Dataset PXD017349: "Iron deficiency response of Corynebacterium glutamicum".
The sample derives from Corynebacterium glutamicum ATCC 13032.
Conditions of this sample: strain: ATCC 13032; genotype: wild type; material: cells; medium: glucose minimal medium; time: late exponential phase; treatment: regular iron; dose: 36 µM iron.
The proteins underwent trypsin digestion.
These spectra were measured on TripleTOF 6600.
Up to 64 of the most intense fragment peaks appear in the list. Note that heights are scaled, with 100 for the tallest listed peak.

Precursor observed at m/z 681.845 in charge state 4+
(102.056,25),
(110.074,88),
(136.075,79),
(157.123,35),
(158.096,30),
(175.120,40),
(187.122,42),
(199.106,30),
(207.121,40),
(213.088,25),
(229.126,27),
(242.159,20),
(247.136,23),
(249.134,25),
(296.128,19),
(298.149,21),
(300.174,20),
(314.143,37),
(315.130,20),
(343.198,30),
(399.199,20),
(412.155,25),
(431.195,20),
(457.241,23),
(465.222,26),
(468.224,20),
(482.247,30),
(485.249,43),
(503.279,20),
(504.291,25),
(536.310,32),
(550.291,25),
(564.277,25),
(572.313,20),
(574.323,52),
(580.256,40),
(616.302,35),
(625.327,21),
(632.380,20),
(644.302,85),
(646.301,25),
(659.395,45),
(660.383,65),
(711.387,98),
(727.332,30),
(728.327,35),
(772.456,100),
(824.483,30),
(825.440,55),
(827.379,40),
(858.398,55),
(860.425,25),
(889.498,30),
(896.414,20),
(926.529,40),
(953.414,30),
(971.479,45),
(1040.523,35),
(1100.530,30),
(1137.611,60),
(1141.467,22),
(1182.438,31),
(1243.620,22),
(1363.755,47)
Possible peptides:
* TIEHYVDLQYVPEPDTLHAQISR [0.90]
PTMs: none
Formula: C122H186N32O39
Theoretical neutral mass: 2723.3555 Da
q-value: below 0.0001
From protein: asparagine synthase (glutamine-hydrolyzing) (Cgl2196, Q8NNK1)
Position in protein: 186-208
Precursor neutral mass: 2723.351 Da
Residues whose order the peaks leave open: T1-Y5, V6-D7, Q9-E13, P14-T16, A19-S22
Annotated peaks:
711.387: y6+
110.074: imm. H
644.302: b5+
136.075: imm. Y
1137.611: y10+
858.398: b7+
574.323: y5+
971.479: b8+
175.120: y1+
824.483: y7+
102.056: imm. E
564.277: int. PDTLH